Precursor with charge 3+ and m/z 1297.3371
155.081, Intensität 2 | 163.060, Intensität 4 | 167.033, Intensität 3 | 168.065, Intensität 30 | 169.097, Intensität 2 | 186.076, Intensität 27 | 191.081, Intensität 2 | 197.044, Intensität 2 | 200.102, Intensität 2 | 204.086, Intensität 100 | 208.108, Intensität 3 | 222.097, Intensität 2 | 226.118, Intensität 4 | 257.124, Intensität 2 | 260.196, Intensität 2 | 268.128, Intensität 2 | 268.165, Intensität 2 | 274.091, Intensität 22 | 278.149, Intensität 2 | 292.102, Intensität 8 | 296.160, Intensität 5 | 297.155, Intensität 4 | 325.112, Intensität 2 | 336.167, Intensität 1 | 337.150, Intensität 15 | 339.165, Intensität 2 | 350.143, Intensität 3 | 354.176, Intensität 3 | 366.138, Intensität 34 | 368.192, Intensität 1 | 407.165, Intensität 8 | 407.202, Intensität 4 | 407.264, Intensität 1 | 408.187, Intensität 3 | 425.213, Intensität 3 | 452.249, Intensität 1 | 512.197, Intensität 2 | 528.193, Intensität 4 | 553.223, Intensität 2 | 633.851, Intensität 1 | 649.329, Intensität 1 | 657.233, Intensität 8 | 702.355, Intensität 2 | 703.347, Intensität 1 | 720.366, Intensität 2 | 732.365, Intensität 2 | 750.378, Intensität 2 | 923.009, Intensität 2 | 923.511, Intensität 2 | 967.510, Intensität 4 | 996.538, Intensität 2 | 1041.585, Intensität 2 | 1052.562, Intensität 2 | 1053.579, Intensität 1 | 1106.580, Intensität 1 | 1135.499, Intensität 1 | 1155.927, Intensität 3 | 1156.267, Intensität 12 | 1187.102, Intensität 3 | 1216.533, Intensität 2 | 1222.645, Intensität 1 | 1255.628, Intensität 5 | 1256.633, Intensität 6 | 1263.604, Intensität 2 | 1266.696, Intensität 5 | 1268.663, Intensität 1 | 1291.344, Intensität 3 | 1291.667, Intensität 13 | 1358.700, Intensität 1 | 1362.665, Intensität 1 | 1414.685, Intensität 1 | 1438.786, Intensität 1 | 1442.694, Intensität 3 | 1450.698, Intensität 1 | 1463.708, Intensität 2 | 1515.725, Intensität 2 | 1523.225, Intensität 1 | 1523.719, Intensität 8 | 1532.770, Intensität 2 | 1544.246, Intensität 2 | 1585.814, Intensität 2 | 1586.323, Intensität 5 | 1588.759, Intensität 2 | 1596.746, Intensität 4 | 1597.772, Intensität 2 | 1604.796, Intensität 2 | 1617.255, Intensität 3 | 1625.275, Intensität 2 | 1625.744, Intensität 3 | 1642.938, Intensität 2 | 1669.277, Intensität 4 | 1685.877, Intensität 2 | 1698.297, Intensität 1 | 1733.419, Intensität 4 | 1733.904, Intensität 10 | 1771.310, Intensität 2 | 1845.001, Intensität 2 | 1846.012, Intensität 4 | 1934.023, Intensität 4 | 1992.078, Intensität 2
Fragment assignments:
  337.150 b(3)-NH3
  1291.667 prec-NH3+++
  1266.696 y(10)
  1586.323 y(29)++ 13C
  967.510 y(17)++
  1934.023 y(17)
  407.202 b(4)-H2O
  226.118 b(2)
  425.213 b(4)
  408.187 b(4)-NH3
  1291.344 prec-H2O+++
  1442.694 b(14)-NH3
  208.108 b(2)-H2O
  354.176 b(3)
  1585.814 y(29)++
  260.196 y(2)
  1052.562 y(19)++
  702.355 b(7)-H2O
  720.366 b(7)
  1041.585 y(8)
  1358.700 y(25)++
  407.264 y(3)
  633.851 y(10)++
  336.167 b(3)-H2O
  1438.786 y(12)
  703.347 b(7)-NH3
Possible peptides:
1) QPQAPPTPQQTPSTQAQGLPAQAQATPQHQQQLFLK (prob. 0.90)
PTMs: none
Monoisotopic mass: 3888.9871 Da
Mass error: +0.6 ppm
Intensity explained: 18%
Bond coverage: 12 of 35
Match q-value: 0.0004
Observed mass: 3888.989 Da
Order not fixed by the main ion series: Q1-P2, P5-T7, P8-T11, P12-Q17, G18-L19, P20-Q24, A25-T26, P27-Q28, H29-L33, L35-K36

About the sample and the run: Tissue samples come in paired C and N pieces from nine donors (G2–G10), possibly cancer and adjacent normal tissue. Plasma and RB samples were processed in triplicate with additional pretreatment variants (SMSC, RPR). Digestion enzyme: trypsin. Tandem mass spectra were obtained by HCD.